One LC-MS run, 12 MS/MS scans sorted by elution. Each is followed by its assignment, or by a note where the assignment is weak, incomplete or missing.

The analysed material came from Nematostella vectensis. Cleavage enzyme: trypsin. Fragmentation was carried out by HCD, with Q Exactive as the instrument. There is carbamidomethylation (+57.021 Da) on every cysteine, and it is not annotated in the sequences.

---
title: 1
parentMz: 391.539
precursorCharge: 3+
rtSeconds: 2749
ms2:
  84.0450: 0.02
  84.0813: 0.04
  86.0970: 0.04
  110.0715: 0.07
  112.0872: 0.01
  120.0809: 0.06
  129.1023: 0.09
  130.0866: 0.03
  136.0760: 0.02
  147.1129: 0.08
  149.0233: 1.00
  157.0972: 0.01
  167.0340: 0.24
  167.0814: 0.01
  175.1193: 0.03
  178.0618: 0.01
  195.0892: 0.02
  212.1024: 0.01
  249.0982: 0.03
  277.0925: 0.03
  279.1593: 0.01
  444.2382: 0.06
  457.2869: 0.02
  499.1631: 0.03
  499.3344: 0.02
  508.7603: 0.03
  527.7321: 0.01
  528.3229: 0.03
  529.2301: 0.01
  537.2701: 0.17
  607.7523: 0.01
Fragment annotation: 84.0450 -> imm E-H2O, 86.0970 -> imm L/I, 112.0872 -> imm R-NH3, 129.1023 -> a2, 157.0972 -> b2, 175.1193 -> y1, 444.2382 -> y7²⁺, 508.7603 -> y8²⁺, 537.2701 -> y9²⁺
Match: VGEAREELNR [strong]
Chemical formula: C47H81N17O18

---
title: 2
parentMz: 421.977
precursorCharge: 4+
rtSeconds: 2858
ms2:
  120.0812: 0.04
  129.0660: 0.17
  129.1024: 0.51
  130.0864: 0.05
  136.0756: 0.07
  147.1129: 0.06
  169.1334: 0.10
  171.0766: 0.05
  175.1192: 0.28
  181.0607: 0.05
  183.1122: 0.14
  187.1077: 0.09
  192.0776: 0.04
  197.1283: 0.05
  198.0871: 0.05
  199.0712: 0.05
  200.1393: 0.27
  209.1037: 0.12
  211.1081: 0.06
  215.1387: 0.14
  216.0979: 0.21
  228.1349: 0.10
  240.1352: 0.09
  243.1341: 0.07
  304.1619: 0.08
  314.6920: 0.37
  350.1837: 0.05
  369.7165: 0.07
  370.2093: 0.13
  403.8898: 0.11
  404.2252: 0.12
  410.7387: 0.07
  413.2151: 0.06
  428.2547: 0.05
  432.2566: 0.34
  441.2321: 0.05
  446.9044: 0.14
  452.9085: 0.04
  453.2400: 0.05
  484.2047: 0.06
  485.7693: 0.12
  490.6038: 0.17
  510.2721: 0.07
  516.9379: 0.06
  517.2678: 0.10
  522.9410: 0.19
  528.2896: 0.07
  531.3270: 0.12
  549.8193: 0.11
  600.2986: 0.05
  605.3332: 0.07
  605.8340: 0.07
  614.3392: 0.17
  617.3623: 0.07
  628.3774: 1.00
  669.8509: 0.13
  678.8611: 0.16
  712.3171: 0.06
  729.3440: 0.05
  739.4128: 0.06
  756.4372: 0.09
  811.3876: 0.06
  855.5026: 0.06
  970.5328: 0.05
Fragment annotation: 169.1334 -> internal PV-CO, 175.1192 -> y1, 197.1283 -> internal PV, 198.0871 -> b2-H2O, 199.0712 -> b2-NH3, 200.1393 -> internal NL-CO, 215.1387 -> internal LE-CO, 216.0979 -> b2, 228.1349 -> internal NL, 243.1341 -> internal LE, 304.1619 -> y2, 314.6920 -> y5²⁺, 369.7165 -> y6-H2O²⁺, 370.2093 -> y6-NH3²⁺, 428.2547 -> y7²⁺, 432.2566 -> y3, 452.9085 -> y11³⁺, 453.2400 -> y11³⁺ isotope, 485.7693 -> y8²⁺, 490.6038 -> y12³⁺, 531.3270 -> y4, 549.8193 -> y9²⁺, 605.3332 -> y10-H2O²⁺, 605.8340 -> y10-H2O²⁺ isotope, 614.3392 -> y10²⁺, 628.3774 -> y5, 669.8509 -> y11-H2O²⁺, 678.8611 -> y11²⁺, 739.4128 -> y6-NH3, 756.4372 -> y6, 855.5026 -> y7, 970.5328 -> y8
Match: TNLEEKDVQPVKER [very strong]
Chemical formula: C71H121N21O26

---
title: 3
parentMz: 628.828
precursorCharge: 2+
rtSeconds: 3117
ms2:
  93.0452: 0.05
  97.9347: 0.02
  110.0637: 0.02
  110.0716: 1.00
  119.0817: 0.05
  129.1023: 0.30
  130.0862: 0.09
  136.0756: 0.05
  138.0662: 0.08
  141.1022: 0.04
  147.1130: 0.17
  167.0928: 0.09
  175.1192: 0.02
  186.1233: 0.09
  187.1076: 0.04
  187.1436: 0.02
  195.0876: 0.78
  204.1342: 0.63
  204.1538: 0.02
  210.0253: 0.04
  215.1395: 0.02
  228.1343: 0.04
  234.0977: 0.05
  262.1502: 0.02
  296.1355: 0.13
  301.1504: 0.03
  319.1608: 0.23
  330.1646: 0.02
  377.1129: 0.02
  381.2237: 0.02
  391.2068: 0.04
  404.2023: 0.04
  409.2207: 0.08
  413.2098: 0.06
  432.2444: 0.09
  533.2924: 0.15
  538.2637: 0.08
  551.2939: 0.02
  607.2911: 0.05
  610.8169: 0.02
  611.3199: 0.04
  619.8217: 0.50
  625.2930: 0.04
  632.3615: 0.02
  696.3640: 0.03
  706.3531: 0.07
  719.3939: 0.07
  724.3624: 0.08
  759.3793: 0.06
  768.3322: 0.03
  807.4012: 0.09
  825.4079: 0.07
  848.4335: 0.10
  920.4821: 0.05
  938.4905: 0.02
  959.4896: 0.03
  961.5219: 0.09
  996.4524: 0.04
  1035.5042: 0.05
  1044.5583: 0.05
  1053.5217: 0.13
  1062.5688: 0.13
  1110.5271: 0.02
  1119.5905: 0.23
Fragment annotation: 110.0716 -> imm H, 129.1023 -> y1-H2O, 130.0862 -> y1-NH3, 147.1130 -> y1, 167.0928 -> a2, 186.1233 -> y2-H2O, 187.1076 -> y2-NH3, 187.1436 -> internal TI-CO, 195.0876 -> b2, 204.1342 -> y2, 215.1395 -> internal TI, 296.1355 -> b3, 301.1504 -> y3-H2O, 319.1608 -> y3, 330.1646 -> internal IES, 381.2237 -> a4, 391.2068 -> b4-H2O, 404.2023 -> b8-H2O²⁺, 409.2207 -> b4, 413.2098 -> b8²⁺, 432.2444 -> y4, 533.2924 -> y5, 538.2637 -> b5, 551.2939 -> y11-H2O²⁺, 619.8217 -> precursor-H2O²⁺, 625.2930 -> b6, 632.3615 -> y6, 696.3640 -> a7, 706.3531 -> b7-H2O, 719.3939 -> y7, 724.3624 -> b7, 807.4012 -> b8-H2O, 825.4079 -> b8, 848.4335 -> y8, 920.4821 -> b9-H2O, 938.4905 -> b9, 961.5219 -> y9, 1035.5042 -> b10-H2O, 1044.5583 -> y10-H2O, 1053.5217 -> b10, 1062.5688 -> y10, 1119.5905 -> y11
Match: HGTIESVTLDGK [very strong]
Chemical formula: C53H89N15O20

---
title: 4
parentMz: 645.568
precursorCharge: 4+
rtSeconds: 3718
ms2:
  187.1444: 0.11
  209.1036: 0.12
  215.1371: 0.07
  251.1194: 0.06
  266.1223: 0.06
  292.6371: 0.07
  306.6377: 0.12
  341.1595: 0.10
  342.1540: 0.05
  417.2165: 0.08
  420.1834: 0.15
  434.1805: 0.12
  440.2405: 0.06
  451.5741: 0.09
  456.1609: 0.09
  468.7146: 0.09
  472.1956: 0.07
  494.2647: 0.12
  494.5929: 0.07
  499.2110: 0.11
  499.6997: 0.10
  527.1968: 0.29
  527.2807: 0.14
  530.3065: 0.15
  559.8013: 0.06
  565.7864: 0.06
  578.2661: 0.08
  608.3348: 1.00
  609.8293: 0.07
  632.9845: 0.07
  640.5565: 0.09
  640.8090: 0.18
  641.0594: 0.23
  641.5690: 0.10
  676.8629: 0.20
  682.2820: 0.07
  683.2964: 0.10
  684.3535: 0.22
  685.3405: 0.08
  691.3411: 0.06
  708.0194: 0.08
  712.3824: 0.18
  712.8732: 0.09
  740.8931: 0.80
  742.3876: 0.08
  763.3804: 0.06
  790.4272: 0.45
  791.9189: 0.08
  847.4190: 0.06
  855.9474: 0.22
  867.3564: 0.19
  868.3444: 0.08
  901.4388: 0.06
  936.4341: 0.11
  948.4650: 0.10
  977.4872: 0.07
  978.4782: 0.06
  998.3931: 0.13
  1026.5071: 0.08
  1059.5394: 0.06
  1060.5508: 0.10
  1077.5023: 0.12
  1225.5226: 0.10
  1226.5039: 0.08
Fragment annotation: 434.1805 -> b8²⁺, 456.1609 -> b4, 499.6997 -> b9²⁺, 527.1968 -> b5, 641.0594 -> precursor-H2O⁴⁺, 867.3564 -> b8, 998.3931 -> b9, 1225.5226 -> b12
Match: CGTHAPGWMVGAHPTLAQGM(ox)VTRK [weak]

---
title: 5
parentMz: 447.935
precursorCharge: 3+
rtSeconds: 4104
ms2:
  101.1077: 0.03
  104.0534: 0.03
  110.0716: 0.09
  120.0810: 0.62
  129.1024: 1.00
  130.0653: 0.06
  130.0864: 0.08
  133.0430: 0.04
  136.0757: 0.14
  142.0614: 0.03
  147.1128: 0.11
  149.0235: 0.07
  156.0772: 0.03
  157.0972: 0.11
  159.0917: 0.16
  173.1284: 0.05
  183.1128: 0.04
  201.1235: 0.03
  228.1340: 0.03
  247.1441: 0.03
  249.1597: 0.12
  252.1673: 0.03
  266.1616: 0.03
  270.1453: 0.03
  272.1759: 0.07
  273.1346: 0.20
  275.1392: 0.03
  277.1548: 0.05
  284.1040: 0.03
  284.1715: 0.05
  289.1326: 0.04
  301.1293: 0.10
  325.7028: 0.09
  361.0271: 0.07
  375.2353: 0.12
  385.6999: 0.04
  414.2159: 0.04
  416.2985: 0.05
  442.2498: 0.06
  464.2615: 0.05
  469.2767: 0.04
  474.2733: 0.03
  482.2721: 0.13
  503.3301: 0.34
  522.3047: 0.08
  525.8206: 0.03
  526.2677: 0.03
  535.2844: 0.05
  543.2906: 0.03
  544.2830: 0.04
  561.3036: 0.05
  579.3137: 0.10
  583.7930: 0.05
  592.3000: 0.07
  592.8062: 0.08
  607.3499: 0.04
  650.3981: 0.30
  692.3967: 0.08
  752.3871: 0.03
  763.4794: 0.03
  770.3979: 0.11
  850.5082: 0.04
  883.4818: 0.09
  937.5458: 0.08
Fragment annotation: 101.1077 -> a1, 120.0810 -> imm F, 129.1024 -> y1-H2O, 130.0864 -> y1-NH3, 136.0757 -> imm Y, 147.1128 -> y1, 252.1673 -> y4²⁺, 275.1392 -> b2-NH3, 325.7028 -> y5²⁺, 416.2985 -> y3, 469.2767 -> y8²⁺, 474.2733 -> b4-H2O, 503.3301 -> y4, 525.8206 -> y9²⁺, 561.3036 -> b5-H2O, 579.3137 -> b5, 607.3499 -> y10²⁺, 650.3981 -> y5, 692.3967 -> b6, 763.4794 -> y6, 850.5082 -> y7, 937.5458 -> y8
Match: KYLSSLFSLRK [very strong]
Chemical formula: C63H104N16O16

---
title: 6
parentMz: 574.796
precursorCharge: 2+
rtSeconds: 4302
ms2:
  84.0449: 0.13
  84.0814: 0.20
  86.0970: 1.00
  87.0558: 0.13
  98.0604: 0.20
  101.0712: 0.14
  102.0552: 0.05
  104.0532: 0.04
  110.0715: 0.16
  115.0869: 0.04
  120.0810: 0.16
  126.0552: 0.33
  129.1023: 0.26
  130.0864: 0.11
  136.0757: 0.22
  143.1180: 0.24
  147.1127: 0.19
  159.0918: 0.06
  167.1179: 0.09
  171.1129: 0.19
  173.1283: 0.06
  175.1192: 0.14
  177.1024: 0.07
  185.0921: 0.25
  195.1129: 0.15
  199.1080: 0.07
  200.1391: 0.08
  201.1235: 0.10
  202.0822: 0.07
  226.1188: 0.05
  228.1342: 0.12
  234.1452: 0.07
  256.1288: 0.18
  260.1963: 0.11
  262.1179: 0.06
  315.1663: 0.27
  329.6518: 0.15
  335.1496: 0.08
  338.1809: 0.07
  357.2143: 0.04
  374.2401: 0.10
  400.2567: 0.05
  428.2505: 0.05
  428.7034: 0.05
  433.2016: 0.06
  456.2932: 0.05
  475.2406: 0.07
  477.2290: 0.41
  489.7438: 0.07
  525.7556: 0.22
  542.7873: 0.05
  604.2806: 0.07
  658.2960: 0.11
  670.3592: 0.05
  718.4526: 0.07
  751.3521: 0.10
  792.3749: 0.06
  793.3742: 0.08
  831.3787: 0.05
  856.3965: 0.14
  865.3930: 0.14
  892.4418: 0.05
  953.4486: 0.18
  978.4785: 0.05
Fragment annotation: 84.0449 -> imm E-H2O, 86.0970 -> imm L/I, 87.0558 -> imm N, 102.0552 -> imm E, 110.0715 -> imm H, 120.0810 -> imm F, 136.0757 -> imm Y, 143.1180 -> a2, 171.1129 -> b2, 175.1192 -> y1, 338.1809 -> y2, 433.2016 -> y6²⁺, 475.2406 -> y3, 489.7438 -> y7²⁺, 604.2806 -> y4, 751.3521 -> y5, 865.3930 -> y6, 978.4785 -> y7
Match: GLLNFEHYR [very strong]
Chemical formula: C53H77N15O14

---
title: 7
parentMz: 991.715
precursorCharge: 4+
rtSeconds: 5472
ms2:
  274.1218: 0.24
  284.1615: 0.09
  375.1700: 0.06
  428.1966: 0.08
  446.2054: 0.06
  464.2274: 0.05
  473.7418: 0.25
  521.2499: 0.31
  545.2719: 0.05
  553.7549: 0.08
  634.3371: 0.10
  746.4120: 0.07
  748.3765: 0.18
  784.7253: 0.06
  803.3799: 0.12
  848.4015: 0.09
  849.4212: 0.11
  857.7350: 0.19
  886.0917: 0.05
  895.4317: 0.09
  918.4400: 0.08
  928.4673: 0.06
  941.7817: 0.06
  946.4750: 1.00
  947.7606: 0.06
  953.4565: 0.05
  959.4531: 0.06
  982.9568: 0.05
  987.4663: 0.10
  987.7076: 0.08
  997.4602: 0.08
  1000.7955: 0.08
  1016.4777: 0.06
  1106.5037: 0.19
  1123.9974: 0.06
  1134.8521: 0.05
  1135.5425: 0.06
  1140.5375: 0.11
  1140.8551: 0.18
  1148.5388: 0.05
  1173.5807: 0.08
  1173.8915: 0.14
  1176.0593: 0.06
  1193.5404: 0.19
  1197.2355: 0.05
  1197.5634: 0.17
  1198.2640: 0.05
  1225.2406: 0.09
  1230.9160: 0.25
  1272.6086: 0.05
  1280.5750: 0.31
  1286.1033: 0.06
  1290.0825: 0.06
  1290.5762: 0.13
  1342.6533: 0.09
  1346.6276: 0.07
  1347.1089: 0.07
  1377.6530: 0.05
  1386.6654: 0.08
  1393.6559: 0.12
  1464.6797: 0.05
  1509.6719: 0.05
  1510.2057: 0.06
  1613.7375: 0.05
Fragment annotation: 274.1218 -> b2, 375.1700 -> b3, 428.1966 -> b4-H2O, 446.2054 -> b4, 464.2274 -> y4, 473.7418 -> y9²⁺, 521.2499 -> y5, 545.2719 -> b5, 553.7549 -> y10²⁺, 634.3371 -> y6, 748.3765 -> y7, 803.3799 -> b21³⁺, 849.4212 -> y8, 857.7350 -> b22³⁺, 895.4317 -> b23³⁺, 928.4673 -> y9-H2O, 946.4750 -> y9, 953.4565 -> b25³⁺, 987.4663 -> precursor-NH3⁴⁺, 1016.4777 -> b9, 1106.5037 -> y10, 1123.9974 -> y20²⁺, 1140.5375 -> y30³⁺, 1148.5388 -> b30³⁺, 1176.0593 -> b20²⁺, 1193.5404 -> y11, 1197.2355 -> y32³⁺, 1197.5634 -> y32³⁺ isotope, 1230.9160 -> y33³⁺, 1272.6086 -> b11, 1280.5750 -> y12, 1286.1033 -> b22²⁺, 1290.0825 -> y23²⁺, 1290.5762 -> y23²⁺ isotope, 1342.6533 -> b23²⁺, 1346.6276 -> y24²⁺, 1377.6530 -> b24-NH3²⁺, 1393.6559 -> y13, 1509.6719 -> b26²⁺, 1613.7375 -> y15
Match: LCTAVNEIDKQLGFQHTEEHGYLSSCPTNLGTGMR [very strong]
Chemical formula: C167H263N49O57S3

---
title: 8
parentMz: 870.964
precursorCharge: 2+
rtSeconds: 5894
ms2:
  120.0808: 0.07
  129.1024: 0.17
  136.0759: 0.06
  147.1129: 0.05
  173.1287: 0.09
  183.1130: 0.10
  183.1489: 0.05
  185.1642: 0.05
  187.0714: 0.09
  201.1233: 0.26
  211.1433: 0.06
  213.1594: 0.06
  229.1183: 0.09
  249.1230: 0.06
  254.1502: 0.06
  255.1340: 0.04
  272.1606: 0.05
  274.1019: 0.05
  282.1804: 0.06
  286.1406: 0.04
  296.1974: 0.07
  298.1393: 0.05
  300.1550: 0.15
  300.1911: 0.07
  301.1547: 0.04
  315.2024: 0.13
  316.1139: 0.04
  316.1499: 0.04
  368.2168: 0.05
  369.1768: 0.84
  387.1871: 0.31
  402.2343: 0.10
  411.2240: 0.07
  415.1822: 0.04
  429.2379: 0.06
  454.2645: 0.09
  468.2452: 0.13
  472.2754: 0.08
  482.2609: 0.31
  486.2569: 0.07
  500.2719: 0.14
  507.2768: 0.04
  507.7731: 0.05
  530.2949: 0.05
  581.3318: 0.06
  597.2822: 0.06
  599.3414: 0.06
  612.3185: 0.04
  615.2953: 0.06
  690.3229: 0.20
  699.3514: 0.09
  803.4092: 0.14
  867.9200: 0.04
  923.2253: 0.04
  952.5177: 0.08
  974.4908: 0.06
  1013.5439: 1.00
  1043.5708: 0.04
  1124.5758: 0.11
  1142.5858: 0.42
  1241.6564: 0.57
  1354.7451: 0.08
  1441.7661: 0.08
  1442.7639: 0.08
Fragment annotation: 129.1024 -> y1-H2O, 147.1129 -> y1, 183.1489 -> internal PI-CO, 185.1642 -> internal IV-CO, 187.0714 -> b2, 201.1233 -> y2-NH3, 211.1433 -> internal PI, 213.1594 -> internal IV, 229.1183 -> internal DI, 272.1606 -> a3, 282.1804 -> internal SIV-H2O, 298.1393 -> internal DIS-H2O, 300.1550 -> b3, 300.1911 -> internal SIV, 315.2024 -> y3, 316.1499 -> internal DIS, 369.1768 -> b4-H2O, 387.1871 -> b4, 402.2343 -> y4, 429.2379 -> internal DISI, 472.2754 -> a5, 482.2609 -> b5-H2O, 500.2719 -> b5, 507.2768 -> y9²⁺, 530.2949 -> y5, 581.3318 -> b6-H2O, 599.3414 -> b6, 612.3185 -> internal PIICQ, 690.3229 -> y6, 699.3514 -> internal PIICQS, 803.4092 -> y7, 1013.5439 -> y9, 1124.5758 -> y10-H2O, 1142.5858 -> y10, 1241.6564 -> y11, 1354.7451 -> y12, 1441.7661 -> y13, 1442.7639 -> y13 isotope
Match: ADISIVEPIICQSPAK [very strong]
Chemical formula: C76H129N19O25S

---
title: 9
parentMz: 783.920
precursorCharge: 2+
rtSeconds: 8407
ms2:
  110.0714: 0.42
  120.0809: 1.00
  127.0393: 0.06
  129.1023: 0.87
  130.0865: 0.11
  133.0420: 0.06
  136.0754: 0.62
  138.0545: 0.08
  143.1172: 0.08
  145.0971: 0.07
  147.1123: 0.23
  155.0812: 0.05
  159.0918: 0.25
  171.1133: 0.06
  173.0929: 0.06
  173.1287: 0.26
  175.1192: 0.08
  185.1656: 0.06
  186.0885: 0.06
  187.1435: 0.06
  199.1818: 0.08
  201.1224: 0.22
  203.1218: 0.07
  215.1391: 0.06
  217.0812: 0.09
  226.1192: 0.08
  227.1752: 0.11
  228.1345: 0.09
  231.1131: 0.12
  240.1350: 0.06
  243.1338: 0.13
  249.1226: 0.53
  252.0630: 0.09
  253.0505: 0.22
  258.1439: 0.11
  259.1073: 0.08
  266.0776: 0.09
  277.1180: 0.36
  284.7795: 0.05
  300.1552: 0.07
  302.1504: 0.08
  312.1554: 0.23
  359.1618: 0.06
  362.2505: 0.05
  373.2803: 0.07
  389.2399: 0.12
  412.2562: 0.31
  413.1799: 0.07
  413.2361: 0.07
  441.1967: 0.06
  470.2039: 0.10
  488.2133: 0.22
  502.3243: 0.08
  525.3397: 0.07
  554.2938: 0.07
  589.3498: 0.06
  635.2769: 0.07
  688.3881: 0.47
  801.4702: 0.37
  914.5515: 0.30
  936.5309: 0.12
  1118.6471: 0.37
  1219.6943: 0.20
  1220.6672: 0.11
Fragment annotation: 120.0809 -> imm F, 129.1023 -> y1-H2O, 130.0865 -> y1-NH3, 143.1172 -> internal LG-CO, 145.0971 -> internal AT-CO, 147.1123 -> y1, 155.0812 -> internal AT-H2O, 171.1133 -> internal LG, 173.0929 -> internal AT, 199.1818 -> internal LL-CO, 215.1391 -> internal EL-CO, 227.1752 -> internal LL, 243.1338 -> internal EL, 249.1226 -> a2, 258.1439 -> y2-H2O, 259.1073 -> b2-H2O, 277.1180 -> b2, 300.1552 -> internal LGE, 389.2399 -> y3, 488.2133 -> b5-H2O, 502.3243 -> y4, 635.2769 -> b6-H2O, 688.3881 -> y6, 801.4702 -> y7, 914.5515 -> y8, 1118.6471 -> y10, 1219.6943 -> y11
Match: EFATGFLLGELLEK [strong]
Chemical formula: C74H115N15O22

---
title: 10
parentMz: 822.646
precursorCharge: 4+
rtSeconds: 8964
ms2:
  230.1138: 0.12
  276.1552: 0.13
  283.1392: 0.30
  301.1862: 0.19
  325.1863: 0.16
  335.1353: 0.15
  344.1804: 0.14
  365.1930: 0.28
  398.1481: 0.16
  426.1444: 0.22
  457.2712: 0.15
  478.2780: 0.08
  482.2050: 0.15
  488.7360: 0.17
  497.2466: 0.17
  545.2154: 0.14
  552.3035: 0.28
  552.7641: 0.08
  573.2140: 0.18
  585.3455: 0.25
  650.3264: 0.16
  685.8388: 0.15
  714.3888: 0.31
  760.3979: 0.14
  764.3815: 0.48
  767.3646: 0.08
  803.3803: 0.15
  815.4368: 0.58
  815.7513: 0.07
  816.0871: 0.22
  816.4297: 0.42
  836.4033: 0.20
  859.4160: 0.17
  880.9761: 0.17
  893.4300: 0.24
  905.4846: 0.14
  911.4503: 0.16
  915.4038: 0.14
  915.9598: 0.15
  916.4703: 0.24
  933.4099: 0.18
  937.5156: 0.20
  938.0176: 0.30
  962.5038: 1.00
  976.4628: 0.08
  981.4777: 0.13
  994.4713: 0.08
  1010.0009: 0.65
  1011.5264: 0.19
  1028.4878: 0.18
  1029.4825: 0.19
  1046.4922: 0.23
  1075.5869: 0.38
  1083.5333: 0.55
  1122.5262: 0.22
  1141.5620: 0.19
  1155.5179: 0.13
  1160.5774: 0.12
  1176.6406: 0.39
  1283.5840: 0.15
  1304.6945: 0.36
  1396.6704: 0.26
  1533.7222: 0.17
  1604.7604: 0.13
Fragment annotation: 276.1552 -> y2, 365.1930 -> b3, 478.2780 -> b4, 488.7360 -> b9-H2O²⁺, 552.3035 -> y4, 552.7641 -> b10-H2O²⁺, 650.3264 -> b6, 764.3815 -> y6, 767.3646 -> y12²⁺, 836.4033 -> b7, 859.4160 -> y14²⁺, 893.4300 -> b8, 911.4503 -> y7, 915.9598 -> y15²⁺, 976.4628 -> b9-H2O, 981.4777 -> y16²⁺, 994.4713 -> b9, 1010.0009 -> y17²⁺, 1083.5333 -> y18²⁺, 1122.5262 -> b10, 1155.5179 -> y9, 1283.5840 -> y10, 1396.6704 -> y11, 1533.7222 -> y12, 1604.7604 -> y13
Match: LNHIGDWGTQFGMLIAHLQDEFPDYLEK [strong]
Chemical formula: C151H219N37O44S

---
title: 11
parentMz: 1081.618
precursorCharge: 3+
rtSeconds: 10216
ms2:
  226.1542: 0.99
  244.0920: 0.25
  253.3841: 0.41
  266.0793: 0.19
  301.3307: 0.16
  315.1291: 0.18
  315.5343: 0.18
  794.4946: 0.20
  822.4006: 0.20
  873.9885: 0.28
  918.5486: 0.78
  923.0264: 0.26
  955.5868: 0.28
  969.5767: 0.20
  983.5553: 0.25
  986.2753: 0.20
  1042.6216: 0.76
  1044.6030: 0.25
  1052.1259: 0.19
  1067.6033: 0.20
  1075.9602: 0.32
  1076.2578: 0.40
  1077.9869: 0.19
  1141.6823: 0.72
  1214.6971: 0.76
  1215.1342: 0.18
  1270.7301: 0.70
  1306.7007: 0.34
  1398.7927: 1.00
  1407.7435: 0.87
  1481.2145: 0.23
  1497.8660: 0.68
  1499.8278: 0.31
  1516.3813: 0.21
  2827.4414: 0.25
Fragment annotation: 226.1542 -> internal PK, 315.1291 -> internal GQE, 918.5486 -> y16²⁺, 923.0264 -> b16²⁺, 955.5868 -> y8, 1042.6216 -> y9, 1141.6823 -> y10, 1270.7301 -> y11, 1306.7007 -> b11, 1398.7927 -> y12, 1407.7435 -> b12, 1497.8660 -> y13
Match: LFGQELKFTEITPKIVQEVSEQLIALLR [strong]
Chemical formula: C150H248N36O43

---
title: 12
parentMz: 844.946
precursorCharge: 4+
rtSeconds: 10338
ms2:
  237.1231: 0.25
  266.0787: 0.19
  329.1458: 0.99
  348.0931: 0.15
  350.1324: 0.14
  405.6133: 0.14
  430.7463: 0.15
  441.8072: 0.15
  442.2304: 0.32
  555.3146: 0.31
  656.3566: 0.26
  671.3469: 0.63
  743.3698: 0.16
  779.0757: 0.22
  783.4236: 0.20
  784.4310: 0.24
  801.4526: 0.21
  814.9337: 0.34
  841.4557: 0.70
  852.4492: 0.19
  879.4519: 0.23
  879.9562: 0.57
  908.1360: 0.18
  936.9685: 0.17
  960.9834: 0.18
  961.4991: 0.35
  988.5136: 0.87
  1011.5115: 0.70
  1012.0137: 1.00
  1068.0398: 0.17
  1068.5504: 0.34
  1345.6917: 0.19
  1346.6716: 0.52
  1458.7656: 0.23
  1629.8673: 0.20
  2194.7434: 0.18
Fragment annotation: 329.1458 -> b3, 350.1324 -> internal YEG, 442.2304 -> b4, 555.3146 -> b5, 656.3566 -> b6, 671.3469 -> y6, 784.4310 -> y7, 814.9337 -> y15²⁺, 841.4557 -> y8, 879.4519 -> y16²⁺, 960.9834 -> y17²⁺, 988.5136 -> y9, 1011.5115 -> y18²⁺, 1012.0137 -> y18²⁺ isotope, 1068.0398 -> y19²⁺, 1068.5504 -> y19²⁺ isotope, 1345.6917 -> y12, 1458.7656 -> y13
Match: NVDLLTPLFTQLTYEGLIDELFGIHNTTAK [very strong]
Chemical formula: C155H242N36O48